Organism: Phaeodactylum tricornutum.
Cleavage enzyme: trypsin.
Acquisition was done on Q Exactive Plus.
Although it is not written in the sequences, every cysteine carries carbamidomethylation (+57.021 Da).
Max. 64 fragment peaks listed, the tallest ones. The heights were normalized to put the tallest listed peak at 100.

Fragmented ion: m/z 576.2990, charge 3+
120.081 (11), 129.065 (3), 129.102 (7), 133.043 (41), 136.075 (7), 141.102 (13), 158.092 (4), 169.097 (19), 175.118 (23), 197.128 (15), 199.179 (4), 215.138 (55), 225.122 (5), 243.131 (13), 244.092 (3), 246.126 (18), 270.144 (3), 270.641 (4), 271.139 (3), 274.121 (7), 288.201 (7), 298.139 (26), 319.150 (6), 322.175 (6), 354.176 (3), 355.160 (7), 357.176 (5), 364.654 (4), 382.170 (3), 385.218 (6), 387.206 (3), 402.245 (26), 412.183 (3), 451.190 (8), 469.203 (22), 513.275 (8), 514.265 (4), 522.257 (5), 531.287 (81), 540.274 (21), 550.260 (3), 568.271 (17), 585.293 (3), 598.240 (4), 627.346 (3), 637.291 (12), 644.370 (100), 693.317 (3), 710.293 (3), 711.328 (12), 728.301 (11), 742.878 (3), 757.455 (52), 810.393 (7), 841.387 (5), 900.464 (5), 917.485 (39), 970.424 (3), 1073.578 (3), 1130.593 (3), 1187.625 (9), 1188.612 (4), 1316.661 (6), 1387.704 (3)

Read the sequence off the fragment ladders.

Precursor m/z 576.2990, charge 3+, neutral mass 1725.875 Da.

y ions read from the C-terminal end; the starting point is water plus a proton (19.018):
y1 175.118: +156.100 = R
y2 288.201: +113.083 = L/I
y3 402.245: +114.044 = N
y4 531.287: +129.042 = E
y5 644.370: +113.083 = L/I
y6 757.455: +113.085 = L/I
y7 917.485: +160.030 = C(+57.02)
y(n) 1073.578: +156.093 = possibly R, or G + V
y(n) 1130.593: +57.015 = G
y(n) 1187.625: +57.032 = G
y(n) 1316.661: +129.036 = E
y(n) 1387.704: +71.043 = A
Step from the final y ion to the whole peptide (MH+): 339.18 = an unresolved gap

b series, reading in from the N-terminus, initial value a proton (1.007):
b2 243.131: +242.124 = possibly E + L/I, or K + N
b(n) 711.328: +468.197 = an unresolved gap
b(n) 810.393: +99.065 = V
b(n) 970.424: +160.031 = C(+57.02)

Given the precursor mass, the b ion at 243.131 and the y ion at 1387.704 break bonds that are 97.05 apart: P
Given the precursor mass, the b ion at 711.328 and the y ion at 1073.578 break bonds that are 57.02 apart: G

Combined: [242.124]PAEGGGVCLLENLR. These steps give only the mass of each gap. L = Leu or Ile.

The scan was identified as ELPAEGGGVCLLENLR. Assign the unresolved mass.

242.124 = EL (calculated 242.127)
The peptide's calculated mass is 1725.872 Da.

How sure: near certain
Labelled peaks:
175.118,y1
288.201,y2
402.245,y3
531.287,y4
644.370,y5
757.455,y6
917.485,y7
1073.578,y9
1130.593,y10
1187.625,y11
1316.661,y12
1387.704,y13
742.878,y14++
243.131,b2
711.328,b8
810.393,b9
970.424,b10
158.092,y1-NH3
385.218,y3-NH3
513.275,y4-H2O
514.265,y4-NH3
627.346,y5-NH3
900.464,y7-NH3
225.122,b2-H2O
322.175,b3-H2O
522.257,b5-H2O
693.317,b8-H2O
215.138,a2
141.102,int. PA-CO
169.097,int. PA
244.092,int. EN
246.126,int. CL-CO
271.139,int. GGGV
274.121,int. CL
298.139,int. PAE
355.160,int. PAEG
357.176,int. LEN
387.206,int. CLL
412.183,int. PAEGG
469.203,int. PAEGGG
133.043,imm(C(cam))